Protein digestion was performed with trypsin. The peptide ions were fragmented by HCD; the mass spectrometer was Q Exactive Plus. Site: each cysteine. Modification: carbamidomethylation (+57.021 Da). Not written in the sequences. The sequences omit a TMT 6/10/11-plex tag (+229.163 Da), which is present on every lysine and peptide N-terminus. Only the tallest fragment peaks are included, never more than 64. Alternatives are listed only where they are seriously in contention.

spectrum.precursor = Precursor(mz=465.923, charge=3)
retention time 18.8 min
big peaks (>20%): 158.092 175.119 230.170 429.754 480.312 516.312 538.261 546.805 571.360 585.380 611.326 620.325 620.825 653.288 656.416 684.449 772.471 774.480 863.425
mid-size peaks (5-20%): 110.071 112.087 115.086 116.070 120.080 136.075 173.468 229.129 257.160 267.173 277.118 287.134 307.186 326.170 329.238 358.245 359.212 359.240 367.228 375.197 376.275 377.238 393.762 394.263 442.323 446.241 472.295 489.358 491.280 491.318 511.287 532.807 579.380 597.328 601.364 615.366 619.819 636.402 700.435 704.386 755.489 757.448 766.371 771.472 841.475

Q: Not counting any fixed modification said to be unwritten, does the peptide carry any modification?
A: The answer is no.

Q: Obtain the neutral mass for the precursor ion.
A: Computed: 1394.747 Da. Method: (m/z − 1.00728) × 3.

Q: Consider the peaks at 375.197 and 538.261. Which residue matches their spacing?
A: Observed 163.064, residue mass 163.063, matched to tyrosine (Y).

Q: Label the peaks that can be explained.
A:
175.119  y1
375.197  y3
538.261  y4
653.288  y5
766.371  y6
863.425  y7
377.238  b1
267.173  b2^2+
429.754  b5^2+
511.287  b6^2+
546.805  b7^2+
611.326  b8^2+
158.092  y1-NH3
287.134  y2-NH3
516.312  b2-NH3
307.186  b3-NH3^2+
841.475  b5-NH3
326.170  internal PLD
112.087  Imm-R-NH3
120.080  Imm-F
136.075  Imm-Y
230.170  tag ion

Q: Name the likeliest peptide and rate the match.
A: FRPLDYAER (prob. 0.99)

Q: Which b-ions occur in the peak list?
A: b1, b2, b5, b6, b7 and b8.

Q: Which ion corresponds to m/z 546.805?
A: The signal at m/z 546.805 corresponds to b7^2+, namely the first 7 residues (FRPLDYA), charge 2+.

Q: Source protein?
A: 60S ribosomal protein L2-like protein (CTHT_0023090, G0S4P8, Chaetomium thermophilum), residues 29 to 37.